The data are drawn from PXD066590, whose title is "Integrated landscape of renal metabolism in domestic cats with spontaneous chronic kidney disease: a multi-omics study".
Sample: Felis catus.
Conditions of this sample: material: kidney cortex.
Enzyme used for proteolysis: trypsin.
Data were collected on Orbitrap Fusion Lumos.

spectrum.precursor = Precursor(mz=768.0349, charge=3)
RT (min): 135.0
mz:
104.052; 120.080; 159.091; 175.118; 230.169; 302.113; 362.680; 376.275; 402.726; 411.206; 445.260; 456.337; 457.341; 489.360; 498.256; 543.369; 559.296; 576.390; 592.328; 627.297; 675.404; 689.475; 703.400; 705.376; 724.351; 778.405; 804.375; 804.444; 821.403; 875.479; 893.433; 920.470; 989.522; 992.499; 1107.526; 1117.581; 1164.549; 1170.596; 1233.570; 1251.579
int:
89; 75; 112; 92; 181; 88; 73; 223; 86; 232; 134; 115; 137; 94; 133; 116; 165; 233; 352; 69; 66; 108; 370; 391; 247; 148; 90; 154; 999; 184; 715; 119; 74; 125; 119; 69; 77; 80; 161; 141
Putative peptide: [TMT6plex]-NTFWDVDGSMVPPEWHR - 99%
Mods: a TMT 6/10/11-plex tag on the N-terminus | Formula: C102[13C]4H149N26[15N]O29S | Calculated mass: 2301.0840 Da | Precursor error: -0.5 ppm | Explained intensity: 63% | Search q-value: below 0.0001 | From protein: NADH dehydrogenase [ubiquinone] 1 alpha subcomplex subunit 12 (NDUFA12, A0ABI7ZTX5) | Residues: 72-88 | Neutral mass: 2301.083 Da | Order not shown by the fragments: N1-T2, W15-H16
Marked peaks: imm. M at 104.052, imm. F at 120.080, imm. W at 159.091, y1 at 175.118, tag ion at 230.169, int WD at 302.113, y5++ at 362.680, y6++ at 411.206, b2 at 445.260, y3 at 498.256, b3 at 592.328, y4 at 627.297, y5 at 724.351, b4 at 778.405, y6-NH3 at 804.375, y6 at 821.403, b5 at 893.433, y7 at 920.470, b6 at 992.499, b7 at 1107.526, b8 at 1164.549, b9-H2O at 1233.570, b9 at 1251.579